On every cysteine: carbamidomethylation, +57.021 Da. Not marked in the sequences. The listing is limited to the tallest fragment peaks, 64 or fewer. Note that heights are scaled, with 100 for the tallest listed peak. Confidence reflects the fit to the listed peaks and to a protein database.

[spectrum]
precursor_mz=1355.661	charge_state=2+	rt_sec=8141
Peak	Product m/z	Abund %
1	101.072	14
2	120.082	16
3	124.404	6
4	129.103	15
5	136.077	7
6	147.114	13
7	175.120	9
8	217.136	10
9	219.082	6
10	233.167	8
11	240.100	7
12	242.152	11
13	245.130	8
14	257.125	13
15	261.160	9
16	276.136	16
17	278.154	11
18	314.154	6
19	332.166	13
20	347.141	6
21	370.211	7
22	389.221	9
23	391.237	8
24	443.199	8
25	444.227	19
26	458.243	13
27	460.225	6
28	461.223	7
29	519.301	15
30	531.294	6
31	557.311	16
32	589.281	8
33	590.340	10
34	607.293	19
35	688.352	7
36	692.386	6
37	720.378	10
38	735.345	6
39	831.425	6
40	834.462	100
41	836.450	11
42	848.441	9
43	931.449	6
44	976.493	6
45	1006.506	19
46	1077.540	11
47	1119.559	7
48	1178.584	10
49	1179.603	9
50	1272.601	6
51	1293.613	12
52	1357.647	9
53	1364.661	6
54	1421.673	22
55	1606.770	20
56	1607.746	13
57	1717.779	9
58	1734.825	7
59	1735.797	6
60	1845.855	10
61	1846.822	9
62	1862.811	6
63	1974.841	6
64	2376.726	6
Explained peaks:
101.072: Q immonium
120.082: F immonium
129.103: y1-H2O
147.114: y1
217.136: int(ML-CO)
219.082: int(SM)
233.167: a2
242.152: int(LQ)
245.130: int(ML)
257.125: int(QQ)
261.160: b2
276.136: int(FQ)
278.154: y2
314.154: int(SML-H2O)
332.166: int(SML)
347.141: int(QSM)
370.211: int(LQQ)
389.221: b3
391.237: y3
444.227: int(PFAQ)
458.243: b4-H2O
460.225: int(QSML)
519.301: y4
557.311: int(PFAQI)
589.281: b5-H2O
590.340: y5
607.293: b5
688.352: int(PFAQIM)
692.386: a6
720.378: b6
834.462: y7
848.441: b7
976.493: b8
1006.506: y9
1077.540: y10
1178.584: y11
1272.601: b11-NH3
1293.613: y12
1364.661: y13
1421.673: y14
1606.770: y16
1717.779: y17-NH3
1734.825: y17
1845.855: y18-NH3
Candidates, best first:
* IFQSMLQQQGQGADTAGDPFAQIMK (0.99)
Modifications: none
Explained intensity: 79%
Backbone bonds with an ion: 19 of 24
Protein's organism: Candida albicans
Measured neutral mass: 2709.307 Da

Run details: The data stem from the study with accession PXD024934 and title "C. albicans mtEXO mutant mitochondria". This sample is of Candida albicans origin. The sample: material: isolated mitochondria; extract: FASP trypsin digest. Digestion protease: trypsin. Fragmentation was carried out by HCD, with LTQ Orbitrap Elite as the instrument.